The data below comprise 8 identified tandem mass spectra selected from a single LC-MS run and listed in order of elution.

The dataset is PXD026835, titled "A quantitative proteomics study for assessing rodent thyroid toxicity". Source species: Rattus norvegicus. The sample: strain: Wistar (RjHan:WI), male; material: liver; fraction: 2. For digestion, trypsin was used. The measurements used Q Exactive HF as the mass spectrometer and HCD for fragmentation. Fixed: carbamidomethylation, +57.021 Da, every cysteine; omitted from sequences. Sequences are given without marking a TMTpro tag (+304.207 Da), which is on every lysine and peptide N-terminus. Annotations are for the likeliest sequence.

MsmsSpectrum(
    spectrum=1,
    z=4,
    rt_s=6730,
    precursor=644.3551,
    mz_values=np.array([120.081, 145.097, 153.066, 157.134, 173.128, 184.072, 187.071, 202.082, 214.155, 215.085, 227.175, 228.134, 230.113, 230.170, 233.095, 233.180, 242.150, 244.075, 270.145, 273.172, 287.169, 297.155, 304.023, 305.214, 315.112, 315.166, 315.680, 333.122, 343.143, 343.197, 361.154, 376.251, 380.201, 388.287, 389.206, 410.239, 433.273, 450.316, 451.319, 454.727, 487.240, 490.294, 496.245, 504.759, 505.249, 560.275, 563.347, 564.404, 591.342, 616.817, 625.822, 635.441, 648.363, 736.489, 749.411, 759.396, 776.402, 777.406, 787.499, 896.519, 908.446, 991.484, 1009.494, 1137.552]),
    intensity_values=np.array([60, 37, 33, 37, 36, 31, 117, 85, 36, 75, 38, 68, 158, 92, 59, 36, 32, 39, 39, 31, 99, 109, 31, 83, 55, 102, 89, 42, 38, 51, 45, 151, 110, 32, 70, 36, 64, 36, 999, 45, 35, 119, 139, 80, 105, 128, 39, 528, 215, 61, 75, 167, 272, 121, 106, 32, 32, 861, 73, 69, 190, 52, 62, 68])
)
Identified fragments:
| m/z | ion |
|---|---|
| 451.319 | y1 +K |
| 564.404 | y2 +I |
| 635.441 | y3 +A |
| 736.489 | y4 +T |
| 896.519 | y5 +C |
| 376.251 | b1 +A |
| 433.273 | b2 +G |
| 490.294 | b3 +G |
| 591.342 | b4 +T |
| 648.363 | b5 +G |
| 777.406 | b6 +E |
| 908.446 | b7 +M |
| 1009.494 | b8 +T |
| 1137.552 | b9 +Q |
| 759.396 | b6-H2O |
| 991.484 | b8-H2O |
| 563.347 | a4 |
| 749.411 | a6 |
| 184.072 | int. NS-H2O |
| 187.071 | int. GE |
| 202.082 | int. NS |
| 214.155 | int. QL-CO |
| 215.085 | int. MT-H2O |
| 227.175 | int. LL |
| 228.134 | int. LN |
| 230.113 | int. TQ |
| 233.095 | int. MT |
| 242.150 | int. QL |
| 297.155 | int. LNS-H2O |
| 315.112 | int. CTA-H2O |
| 315.166 | int. LNS |
| 333.122 | int. CTA |
| 343.143 | int. MTQ-H2O |
| 343.197 | int. TQL |
| 361.154 | int. MTQ |
| 305.214 | whole tag |
Candidate: AGGTGEMTQLLNSLCTAIK at M+1 [0.99]
Modifications: only the fixed ones | Bond coverage: 14 of 18 | Neutral mass: 2573.391 Da (M+1 peak)

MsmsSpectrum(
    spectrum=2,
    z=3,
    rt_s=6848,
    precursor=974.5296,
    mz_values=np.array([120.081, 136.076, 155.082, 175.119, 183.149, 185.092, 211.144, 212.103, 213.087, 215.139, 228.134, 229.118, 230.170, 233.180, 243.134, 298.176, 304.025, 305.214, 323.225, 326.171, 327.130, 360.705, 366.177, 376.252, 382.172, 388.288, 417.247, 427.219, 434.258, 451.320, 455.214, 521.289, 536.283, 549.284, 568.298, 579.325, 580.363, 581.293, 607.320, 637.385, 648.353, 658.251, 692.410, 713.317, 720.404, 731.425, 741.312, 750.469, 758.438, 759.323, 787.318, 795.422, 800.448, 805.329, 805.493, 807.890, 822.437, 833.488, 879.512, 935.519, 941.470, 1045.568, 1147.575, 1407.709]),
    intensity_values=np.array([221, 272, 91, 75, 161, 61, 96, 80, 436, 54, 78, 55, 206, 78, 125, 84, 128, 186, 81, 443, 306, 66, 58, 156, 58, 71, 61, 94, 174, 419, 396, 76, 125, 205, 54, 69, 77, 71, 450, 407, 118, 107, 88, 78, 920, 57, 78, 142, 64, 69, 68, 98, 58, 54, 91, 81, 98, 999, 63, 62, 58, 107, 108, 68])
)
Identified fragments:
| m/z | ion |
|---|---|
| 451.320 | y1 +K |
| 580.363 | y2 +E |
| 637.385 | y3 +G |
| 750.469 | y4 +I |
| 879.512 | y5 +E |
| 1407.709 | y11 |
| 376.252 | b1 +A |
| 536.283 | b2 +C |
| 607.320 | b3 +A |
| 720.404 | b4 +L |
| 833.488 | b5 +L |
| 1045.568 | b7 +PD |
| 579.325 | a3 |
| 692.410 | a4 |
| 805.493 | a5 |
| 212.103 | int. PGG |
| 326.171 | int. LPD |
| 327.130 | int. PGGD |
| 455.214 | int. PDLE |
| 568.298 | int. PDLEI |
| 305.214 | whole tag |
Candidate: ACALLPDLEILPGGDMAEIGEK at M+1 [0.99]
Modifications: only the fixed ones | Bond coverage: 12 of 21 | Neutral mass: 2920.567 Da (M+1 peak)

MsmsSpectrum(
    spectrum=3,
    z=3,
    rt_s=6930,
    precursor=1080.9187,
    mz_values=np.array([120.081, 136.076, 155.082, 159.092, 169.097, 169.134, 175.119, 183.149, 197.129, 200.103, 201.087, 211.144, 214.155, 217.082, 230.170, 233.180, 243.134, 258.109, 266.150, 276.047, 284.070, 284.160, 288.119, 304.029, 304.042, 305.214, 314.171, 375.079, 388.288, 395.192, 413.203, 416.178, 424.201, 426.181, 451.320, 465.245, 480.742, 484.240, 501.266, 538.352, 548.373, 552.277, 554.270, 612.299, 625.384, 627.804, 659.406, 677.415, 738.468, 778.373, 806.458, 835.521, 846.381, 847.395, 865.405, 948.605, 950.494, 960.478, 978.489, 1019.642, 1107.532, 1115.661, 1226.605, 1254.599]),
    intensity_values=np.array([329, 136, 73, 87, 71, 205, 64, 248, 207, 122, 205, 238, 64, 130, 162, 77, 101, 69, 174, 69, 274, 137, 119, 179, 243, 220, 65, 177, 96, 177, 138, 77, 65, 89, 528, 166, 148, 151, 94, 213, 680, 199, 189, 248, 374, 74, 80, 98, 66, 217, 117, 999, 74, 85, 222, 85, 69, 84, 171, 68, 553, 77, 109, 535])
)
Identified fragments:
| m/z | ion |
|---|---|
| 451.320 | y1 +K |
| 538.352 | y2 +S |
| 625.384 | y3 +S |
| 738.468 | y4 +L |
| 835.521 | y5 +P |
| 948.605 | y6 +L |
| 1019.642 | y7 +A |
| 465.245 | b1 +C |
| 552.277 | b2 +S |
| 778.373 | b4 +PE |
| 865.405 | b5 +S |
| 978.489 | b6 +I |
| 1107.532 | b7 +E |
| 1254.599 | b8 +F |
| 847.395 | b5-H2O |
| 960.478 | b6-H2O |
| 950.494 | a6 |
| 1226.605 | a8 |
| 169.134 | int. PV-CO |
| 183.149 | int. LP-CO |
| 197.129 | int. PV |
| 200.103 | int. AQ |
| 201.087 | int. EA |
| 211.144 | int. LP |
| 217.082 | int. ES |
| 243.134 | int. IE |
| 266.150 | int. PVS-H2O |
| 284.160 | int. PVS |
| 288.119 | int. SEA |
| 314.171 | int. LEA |
| 413.203 | int. PVSE |
| 416.178 | int. SEAQ |
| 484.240 | int. PVSEA |
| 612.299 | int. PVSEAQ |
| 120.081 | immonium F |
| 305.214 | whole tag |
Candidate: CSPESIEFPVSEAQILEALPLSSK at M+1 [0.99]
Modifications: only the fixed ones | Bond coverage: 14 of 23 | Neutral mass: 3239.734 Da (M+1 peak)

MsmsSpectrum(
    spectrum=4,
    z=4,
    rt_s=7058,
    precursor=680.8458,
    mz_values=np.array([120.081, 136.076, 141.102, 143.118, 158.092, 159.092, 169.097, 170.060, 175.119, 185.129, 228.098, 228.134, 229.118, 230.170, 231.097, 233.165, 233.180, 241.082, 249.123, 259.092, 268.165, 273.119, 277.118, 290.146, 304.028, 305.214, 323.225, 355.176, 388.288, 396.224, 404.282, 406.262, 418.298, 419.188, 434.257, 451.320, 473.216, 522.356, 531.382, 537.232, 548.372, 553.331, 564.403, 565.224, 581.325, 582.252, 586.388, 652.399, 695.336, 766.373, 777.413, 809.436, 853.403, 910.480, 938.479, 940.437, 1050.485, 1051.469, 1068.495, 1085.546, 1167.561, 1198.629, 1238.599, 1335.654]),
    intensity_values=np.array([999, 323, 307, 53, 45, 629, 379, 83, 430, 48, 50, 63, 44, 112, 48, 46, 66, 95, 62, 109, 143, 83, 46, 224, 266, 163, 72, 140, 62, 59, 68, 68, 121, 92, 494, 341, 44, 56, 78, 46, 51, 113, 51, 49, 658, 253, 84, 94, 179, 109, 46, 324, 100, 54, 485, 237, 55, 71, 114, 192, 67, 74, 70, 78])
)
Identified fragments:
| m/z | ion |
|---|---|
| 175.119 | y1 +R |
| 290.146 | y2 +D |
| 419.188 | y3 +E |
| 582.252 | y4 +Y |
| 695.336 | y5 +L |
| 766.373 | y6 +A |
| 853.403 | y7 +S |
| 940.437 | y8 +S |
| 1068.495 | y9 +Q |
| 1167.561 | y10 +V |
| 1238.599 | y11 +A |
| 1335.654 | y12 +P |
| 434.257 | b1 +E |
| 581.325 | b2 +F |
| 809.436 | b4 +VE |
| 938.479 | b5 +E |
| 1085.546 | b6 +F |
| 1198.629 | b7 +I |
| 158.092 | y1-NH3 |
| 273.119 | y2-NH3 |
| 565.224 | y4-NH3 |
| 1050.485 | y9-H2O |
| 1051.469 | y9-NH3 |
| 406.262 | a1 |
| 553.331 | a2 |
| 652.399 | a3 |
| 910.480 | a5 |
| 141.102 | int. PA-CO |
| 169.097 | int. PA |
| 185.129 | int. AL |
| 228.134 | int. VQ |
| 229.118 | int. VE |
| 231.097 | int. EE-CO |
| 241.082 | int. EE-H2O |
| 249.123 | int. EF-CO |
| 259.092 | int. EE |
| 268.165 | int. PAV |
| 277.118 | int. EF |
| 355.176 | int. WPA |
| 396.224 | int. PAVQ |
| 120.081 | immonium F |
| 136.076 | immonium Y |
| 159.092 | immonium W |
| 305.214 | whole tag |
Candidate: EFVEEFIWPAVQSSALYEDR at M+1 [0.99]
Modifications: only the fixed ones | Bond coverage: 18 of 19 | Neutral mass: 2719.354 Da (M+1 peak)

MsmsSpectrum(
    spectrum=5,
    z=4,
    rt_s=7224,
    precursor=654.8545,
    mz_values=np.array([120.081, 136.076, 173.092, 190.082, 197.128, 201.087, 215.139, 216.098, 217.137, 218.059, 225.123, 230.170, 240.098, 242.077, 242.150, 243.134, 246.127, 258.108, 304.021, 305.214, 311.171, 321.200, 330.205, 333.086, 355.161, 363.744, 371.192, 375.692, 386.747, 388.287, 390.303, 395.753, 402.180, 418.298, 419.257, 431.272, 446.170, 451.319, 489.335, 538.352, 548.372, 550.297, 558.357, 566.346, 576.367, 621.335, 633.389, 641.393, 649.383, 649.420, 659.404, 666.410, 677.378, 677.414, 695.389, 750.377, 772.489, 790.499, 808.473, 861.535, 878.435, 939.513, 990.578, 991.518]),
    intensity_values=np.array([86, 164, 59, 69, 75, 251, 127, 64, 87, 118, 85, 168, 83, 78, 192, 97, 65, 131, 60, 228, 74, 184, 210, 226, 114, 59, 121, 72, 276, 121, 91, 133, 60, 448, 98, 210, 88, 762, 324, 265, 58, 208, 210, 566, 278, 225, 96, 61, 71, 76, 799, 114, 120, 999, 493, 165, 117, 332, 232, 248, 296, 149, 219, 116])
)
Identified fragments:
| m/z | ion |
|---|---|
| 451.319 | y1 +K |
| 566.346 | y2 +D |
| 695.389 | y3 +E |
| 808.473 | y4 +L |
| 939.513 | y5 +M |
| 418.298 | b1 +L |
| 489.335 | b2 +A |
| 576.367 | b3 +S |
| 677.414 | b4 +T |
| 790.499 | b5 +L |
| 861.535 | b6 +A |
| 990.578 | b7 +E |
| 677.378 | y3-H2O |
| 558.357 | b3-H2O |
| 659.404 | b4-H2O |
| 772.489 | b5-H2O |
| 390.303 | a1 |
| 548.372 | a3 |
| 649.420 | a4 |
| 173.092 | int. AE-CO |
| 197.128 | int. TL-H2O |
| 201.087 | int. AE |
| 215.139 | int. TL |
| 218.059 | int. GC |
| 225.123 | int. EL-H2O |
| 242.150 | int. LQ |
| 243.134 | int. EL |
| 333.086 | int. DGC |
| 402.180 | int. CLQ |
| 446.170 | int. LDGC |
| 305.214 | whole tag |
Candidate: LASTLAELDGCLQMLEDK at M+1 [0.99]
Modifications: only the fixed ones | Bond coverage: 12 of 17 | Neutral mass: 2615.389 Da (M+1 peak)

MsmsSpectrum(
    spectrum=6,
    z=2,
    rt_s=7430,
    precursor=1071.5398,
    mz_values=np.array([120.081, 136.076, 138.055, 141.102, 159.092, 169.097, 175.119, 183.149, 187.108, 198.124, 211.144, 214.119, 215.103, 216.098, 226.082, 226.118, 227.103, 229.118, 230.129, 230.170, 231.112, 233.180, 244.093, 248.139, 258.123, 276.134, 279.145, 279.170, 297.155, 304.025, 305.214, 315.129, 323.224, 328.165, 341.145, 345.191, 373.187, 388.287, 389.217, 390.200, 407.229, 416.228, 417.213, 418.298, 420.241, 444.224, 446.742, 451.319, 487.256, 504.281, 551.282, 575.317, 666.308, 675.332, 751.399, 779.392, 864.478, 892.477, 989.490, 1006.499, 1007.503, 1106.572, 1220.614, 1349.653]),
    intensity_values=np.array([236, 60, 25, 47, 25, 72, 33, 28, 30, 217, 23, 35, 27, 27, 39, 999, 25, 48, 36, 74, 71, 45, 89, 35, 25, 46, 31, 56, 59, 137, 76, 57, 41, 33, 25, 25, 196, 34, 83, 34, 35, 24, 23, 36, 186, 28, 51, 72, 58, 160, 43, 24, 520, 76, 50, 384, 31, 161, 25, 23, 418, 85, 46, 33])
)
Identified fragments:
| m/z | ion |
|---|---|
| 279.170 | y2 +FL |
| 407.229 | y3 +Q |
| 504.281 | y4 +P |
| 575.317 | y5 +A |
| 420.241 | b1 +D |
| 551.282 | b2 +M |
| 666.308 | b3 +D |
| 779.392 | b4 +L |
| 892.477 | b5 +I |
| 1007.503 | b6 +D |
| 1106.572 | b7 +V |
| 1220.614 | b8 +N |
| 1349.653 | b9 +E |
| 389.217 | y3-H2O |
| 390.200 | y3-NH3 |
| 487.256 | y4-NH3 |
| 989.490 | b6-H2O |
| 751.399 | a4 |
| 864.478 | a5 |
| 141.102 | int. AP-CO |
| 169.097 | int. AP |
| 187.108 | int. DV-CO |
| 198.124 | int. PQ-CO |
| 214.119 | int. VN |
| 215.103 | int. DV |
| 216.098 | int. NE-CO |
| 226.082 | int. NE-H2O |
| 226.118 | int. PQ |
| 229.118 | int. DL |
| 244.093 | int. NE |
| 248.139 | int. QF-CO |
| 276.134 | int. QF |
| 297.155 | int. APQ |
| 315.129 | int. NEA |
| 373.187 | int. PQF |
| 444.224 | int. FAPQ |
| 120.081 | immonium F |
| 305.214 | whole tag |
Candidate: DMDLIDVNEAFAPQFL [0.99]
Modifications: only the fixed ones | Bond coverage: 13 of 15 | Neutral mass: 2141.065 Da

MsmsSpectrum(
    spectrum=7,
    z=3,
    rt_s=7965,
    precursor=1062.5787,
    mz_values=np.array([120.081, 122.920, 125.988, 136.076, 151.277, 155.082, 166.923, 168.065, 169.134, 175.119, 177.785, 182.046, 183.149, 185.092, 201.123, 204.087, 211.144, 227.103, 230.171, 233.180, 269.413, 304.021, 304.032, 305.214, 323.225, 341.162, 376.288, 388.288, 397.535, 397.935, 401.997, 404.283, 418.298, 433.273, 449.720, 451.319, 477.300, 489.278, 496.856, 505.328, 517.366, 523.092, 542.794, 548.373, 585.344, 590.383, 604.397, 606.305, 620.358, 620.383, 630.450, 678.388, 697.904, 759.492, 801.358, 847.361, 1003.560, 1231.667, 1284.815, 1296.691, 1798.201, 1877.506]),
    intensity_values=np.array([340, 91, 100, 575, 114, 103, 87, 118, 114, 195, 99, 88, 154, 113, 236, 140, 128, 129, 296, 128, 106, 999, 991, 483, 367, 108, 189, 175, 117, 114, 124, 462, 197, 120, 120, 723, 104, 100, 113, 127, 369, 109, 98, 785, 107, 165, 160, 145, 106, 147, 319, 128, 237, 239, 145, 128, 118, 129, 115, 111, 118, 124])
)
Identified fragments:
| m/z | ion |
|---|---|
| 451.319 | y1 +K |
| 548.373 | y2 +P |
| 404.283 | b1 +V |
| 517.366 | b2 +L |
| 630.450 | b3 +L |
| 759.492 | b4 +E |
| 1003.560 | b6 +ED |
| 1231.667 | b8 +LD |
| 376.288 | a1 |
| 120.081 | immonium F |
| 136.076 | immonium Y |
| 305.214 | whole tag |
Candidate: VLLEEDLDYFEEAANFLLAHPK at M+1 [0.85]; alternatively none of these [0.15]
Modifications: only the fixed ones | Bond coverage: 8 of 21 | Neutral mass: 3184.714 Da (M+1 peak)

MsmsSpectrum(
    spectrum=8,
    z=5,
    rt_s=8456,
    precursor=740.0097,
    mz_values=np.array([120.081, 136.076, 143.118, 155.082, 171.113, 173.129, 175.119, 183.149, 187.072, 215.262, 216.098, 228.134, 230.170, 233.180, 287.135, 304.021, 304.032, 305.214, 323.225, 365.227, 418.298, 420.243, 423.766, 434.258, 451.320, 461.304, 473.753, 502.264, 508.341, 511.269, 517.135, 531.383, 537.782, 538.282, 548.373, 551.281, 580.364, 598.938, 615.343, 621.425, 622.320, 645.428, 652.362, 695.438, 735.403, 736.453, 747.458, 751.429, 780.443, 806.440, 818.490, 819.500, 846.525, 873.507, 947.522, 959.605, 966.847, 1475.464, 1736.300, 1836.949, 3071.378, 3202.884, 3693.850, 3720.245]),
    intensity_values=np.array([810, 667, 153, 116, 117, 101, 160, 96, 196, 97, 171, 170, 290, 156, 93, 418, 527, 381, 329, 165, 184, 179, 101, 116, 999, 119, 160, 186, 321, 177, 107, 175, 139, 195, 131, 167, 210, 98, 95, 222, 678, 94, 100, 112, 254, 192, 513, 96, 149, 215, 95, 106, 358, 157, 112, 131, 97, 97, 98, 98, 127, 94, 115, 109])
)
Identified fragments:
| m/z | ion |
|---|---|
| 451.320 | y1 +K |
| 580.364 | y2 +E |
| 780.443 | y4 +AE |
| 418.298 | b1 +L |
| 531.383 | b2 +I |
| 747.458 | b4 +SE |
| 846.525 | b5 +V |
| 959.605 | b6 +I |
| 305.214 | whole tag |
Candidate: LISEVIGESLGIPMSVLMGANIASEVAEEK at M+1 [0.90]
Modifications: only the fixed ones | Bond coverage: 8 of 29 | Neutral mass: 3695.012 Da (M+1 peak)